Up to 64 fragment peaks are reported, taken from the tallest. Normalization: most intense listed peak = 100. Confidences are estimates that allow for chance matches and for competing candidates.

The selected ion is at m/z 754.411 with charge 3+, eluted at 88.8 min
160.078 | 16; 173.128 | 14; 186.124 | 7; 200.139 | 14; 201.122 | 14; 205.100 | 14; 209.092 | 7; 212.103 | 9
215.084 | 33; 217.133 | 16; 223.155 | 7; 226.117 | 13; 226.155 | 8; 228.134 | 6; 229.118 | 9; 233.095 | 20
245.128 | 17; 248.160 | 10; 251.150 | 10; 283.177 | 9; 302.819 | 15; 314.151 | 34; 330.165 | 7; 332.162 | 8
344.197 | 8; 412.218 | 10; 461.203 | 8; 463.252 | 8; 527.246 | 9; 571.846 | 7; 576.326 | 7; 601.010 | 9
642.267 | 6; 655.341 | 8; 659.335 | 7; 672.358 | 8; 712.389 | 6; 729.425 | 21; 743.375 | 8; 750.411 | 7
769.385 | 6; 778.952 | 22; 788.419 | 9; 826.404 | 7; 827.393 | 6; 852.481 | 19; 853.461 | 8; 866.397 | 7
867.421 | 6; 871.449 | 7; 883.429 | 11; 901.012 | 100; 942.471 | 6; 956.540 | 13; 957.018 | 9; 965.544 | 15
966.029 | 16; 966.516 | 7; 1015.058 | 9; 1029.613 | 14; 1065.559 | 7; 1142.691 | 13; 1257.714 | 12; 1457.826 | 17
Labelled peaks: 901.012: y16^2 | 314.151: b3-18 | 215.084: b2-18 | 778.952: y14^2 | 729.425: y13^2 | 233.095: b2 | 852.481: y15^2 | 245.128: internal PF | 1457.826: y13 | 217.133: internal PF-28 | 965.544: y17^2 | 201.122: internal TV | 205.100: a2 | 1029.613: y9 | 173.128: internal TV-28 | 956.540: y17-18^2 | 1142.691: y10 | 1257.714: y11 | 248.160: y2 | 1015.058: y18^2 | 229.118: internal VE | 957.018: y17-17^2 | 332.162: b3 | 344.197: internal PFV | 463.252: y4 | 461.203: b4 | 571.846: y10^2 | 659.335: internal PFVSLD | 330.165: internal TVE | 576.326: y5
Peptide call: MTVEPFVSLDLPRSILSQTK
Est. probability: 99%
Molecular formula: C101H169N25O31S; Intensity explained: 63%; Residues whose order the peaks leave open: M1-T2, S8-L9, P12-I15, S17-Q18, T19-K20

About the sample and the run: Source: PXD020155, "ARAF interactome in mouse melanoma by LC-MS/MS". Derived from Mus musculus. Conditions of this sample: strain: NRAS-mutated mouse melanoma cells; material: cultured melanoma cells; medium: HAM F-12 with 10% fetal bovine serum; extract: anti-ARAF immunoprecipitation, on-bead tryptic digest. The digesting enzyme was trypsin. Fragmentation was carried out by HCD, with Q Exactive HF-X as the instrument.